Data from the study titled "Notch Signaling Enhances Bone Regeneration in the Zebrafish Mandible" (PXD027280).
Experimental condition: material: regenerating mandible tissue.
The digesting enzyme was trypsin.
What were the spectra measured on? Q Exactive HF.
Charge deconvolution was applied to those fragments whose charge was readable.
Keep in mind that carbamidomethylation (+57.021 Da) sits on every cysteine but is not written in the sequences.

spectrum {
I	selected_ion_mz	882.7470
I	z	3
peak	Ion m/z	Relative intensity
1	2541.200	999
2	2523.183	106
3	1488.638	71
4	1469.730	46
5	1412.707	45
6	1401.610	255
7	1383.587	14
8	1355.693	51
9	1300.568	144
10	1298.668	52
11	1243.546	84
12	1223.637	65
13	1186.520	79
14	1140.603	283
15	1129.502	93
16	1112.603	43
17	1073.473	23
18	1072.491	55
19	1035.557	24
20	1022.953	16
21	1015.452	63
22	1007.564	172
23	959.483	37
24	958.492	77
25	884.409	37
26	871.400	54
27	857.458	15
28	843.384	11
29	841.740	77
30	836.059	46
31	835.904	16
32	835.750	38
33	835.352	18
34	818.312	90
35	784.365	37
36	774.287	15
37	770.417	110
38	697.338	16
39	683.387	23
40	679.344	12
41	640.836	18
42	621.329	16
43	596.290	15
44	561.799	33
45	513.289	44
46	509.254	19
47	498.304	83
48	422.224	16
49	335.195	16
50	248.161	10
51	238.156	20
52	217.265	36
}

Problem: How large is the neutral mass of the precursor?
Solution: Subtract 1.00728 from the m/z and multiply the result by 3: 2645.219 Da.

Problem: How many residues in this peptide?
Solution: Peptide length = 30 residues.

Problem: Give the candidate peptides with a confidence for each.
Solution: {"RLLDGGASSMISTGGGGGGGSSSTSSSSTK": 0.99}

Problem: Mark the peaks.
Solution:
ion	m/z
y2	248.161
y3	335.195
y4	422.224
b4	498.304
y5	509.254
y6	596.290
b7	683.387
y7	697.338
b8	770.417
y8	784.365
b20-18^2	835.904
b9	857.458
y9	871.400
y11	1015.452
y12	1072.491
y13	1129.502
y14	1186.520
y15	1243.546
y16	1300.568